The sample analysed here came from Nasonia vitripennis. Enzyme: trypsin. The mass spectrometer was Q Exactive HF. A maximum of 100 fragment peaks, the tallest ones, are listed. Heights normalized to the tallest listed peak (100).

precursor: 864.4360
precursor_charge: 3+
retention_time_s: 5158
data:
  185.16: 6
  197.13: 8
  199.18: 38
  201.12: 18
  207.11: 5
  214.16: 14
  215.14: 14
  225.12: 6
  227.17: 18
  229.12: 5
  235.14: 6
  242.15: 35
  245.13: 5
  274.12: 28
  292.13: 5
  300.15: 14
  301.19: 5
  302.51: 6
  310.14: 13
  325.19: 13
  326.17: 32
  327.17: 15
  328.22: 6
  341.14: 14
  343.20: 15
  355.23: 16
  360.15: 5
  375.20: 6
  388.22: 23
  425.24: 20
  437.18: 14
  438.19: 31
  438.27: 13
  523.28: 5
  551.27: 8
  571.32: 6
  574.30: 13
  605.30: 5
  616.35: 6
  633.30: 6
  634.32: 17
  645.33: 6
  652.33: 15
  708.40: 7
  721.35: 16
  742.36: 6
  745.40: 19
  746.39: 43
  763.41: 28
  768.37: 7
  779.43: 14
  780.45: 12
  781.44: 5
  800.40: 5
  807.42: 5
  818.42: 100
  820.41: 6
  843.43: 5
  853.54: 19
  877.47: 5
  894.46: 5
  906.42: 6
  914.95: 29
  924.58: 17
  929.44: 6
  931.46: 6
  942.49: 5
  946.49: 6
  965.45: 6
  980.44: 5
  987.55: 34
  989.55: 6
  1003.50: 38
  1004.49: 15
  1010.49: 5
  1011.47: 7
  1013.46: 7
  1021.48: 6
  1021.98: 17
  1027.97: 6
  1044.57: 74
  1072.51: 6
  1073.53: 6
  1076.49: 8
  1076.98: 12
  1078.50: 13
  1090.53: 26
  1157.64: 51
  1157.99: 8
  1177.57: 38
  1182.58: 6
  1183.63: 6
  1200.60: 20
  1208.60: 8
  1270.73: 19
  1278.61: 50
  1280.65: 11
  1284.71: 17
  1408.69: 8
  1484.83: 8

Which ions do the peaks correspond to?
301.19: y3 | 388.22: y4 | 574.30: y5 | 818.42: y7 | 946.49: y8 | 1003.50: y9 | 1090.53: y10 | 1177.57: y11 | 1278.61: y12 | 914.95: y17(2+) | 242.15: b2 | 355.23: b3 | 616.35: b5 | 763.41: b6 | 1200.60: b10 | 800.40: y7-H2O | 929.44: y8-NH3 | 1072.51: y10-H2O | 906.42: y17-NH3(2+) | 225.12: b2-NH3 | 745.40: b6-H2O | 746.39: b6-NH3 | 843.43: b7-NH3 | 1182.58: b10-H2O | 214.16: a2 | 310.14: internal PPD | 325.19: internal QIT-H2O | 341.14: internal PDQ | 343.20: internal QIT | 360.15: internal SSGQ | 375.20: internal LFN | 652.33: internal PPDQIT

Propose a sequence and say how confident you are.
QLLFNFPPDQITSSGQPFWSGPK
ID confidence: 99%

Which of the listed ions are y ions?
y3, y4, y5, y7, y8, y9, y10, y11, y12 and y17.

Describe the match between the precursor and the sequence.
The calculated value is m/z 864.4358, and the resulting error is +0.2 ppm.